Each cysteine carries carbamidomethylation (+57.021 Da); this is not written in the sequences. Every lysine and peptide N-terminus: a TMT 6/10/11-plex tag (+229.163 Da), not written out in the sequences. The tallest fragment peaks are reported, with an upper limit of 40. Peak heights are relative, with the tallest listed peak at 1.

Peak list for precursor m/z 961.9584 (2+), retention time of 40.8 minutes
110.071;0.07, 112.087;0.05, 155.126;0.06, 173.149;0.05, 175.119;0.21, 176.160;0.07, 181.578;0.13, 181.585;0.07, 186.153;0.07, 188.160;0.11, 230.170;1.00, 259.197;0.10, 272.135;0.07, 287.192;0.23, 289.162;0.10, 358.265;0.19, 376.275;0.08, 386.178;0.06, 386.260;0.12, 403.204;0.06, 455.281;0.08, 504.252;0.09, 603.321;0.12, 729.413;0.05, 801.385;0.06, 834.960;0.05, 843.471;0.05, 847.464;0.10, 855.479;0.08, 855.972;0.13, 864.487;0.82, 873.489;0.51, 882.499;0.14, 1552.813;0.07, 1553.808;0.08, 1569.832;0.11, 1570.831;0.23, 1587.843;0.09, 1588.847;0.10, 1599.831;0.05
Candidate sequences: {"GVS(+79.97)NKS(+79.97)EVTNNR": "very strong"}
Mods: phosphorylation on S3 and phosphorylation on S6; Molecular formula: C67[13C]8H131N21[15N]2O31P2; Error: -2.2 ppm; Cleavages seen: 7 of 11; Source protein: VPS13 domain-containing protein, putative (PF3D7_1346400, C0H5H6); Position in protein: 689-700; Species: Plasmodium falciparum; Precursor neutral mass: 1921.902 Da
Peak assignments: imm R-NH3 = 112.087, y1 = 175.119, cleaved tag = 230.170, a1 = 259.197, y2-NH3 = 272.135, b1 = 287.192, y2 = 289.162, a2 = 358.265, y3-NH3 = 386.178, b2 = 386.260, y3 = 403.204, b3-H3PO4 = 455.281, y4 = 504.252, y5 = 603.321, y7-H3PO4 = 801.385

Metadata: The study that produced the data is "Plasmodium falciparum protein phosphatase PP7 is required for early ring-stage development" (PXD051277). The biological material was derived from Plasmodium falciparum 3D7. Proteins were proteolysed with trypsin. The peptide ions were fragmented by HCD; the mass spectrometer was Orbitrap Eclipse.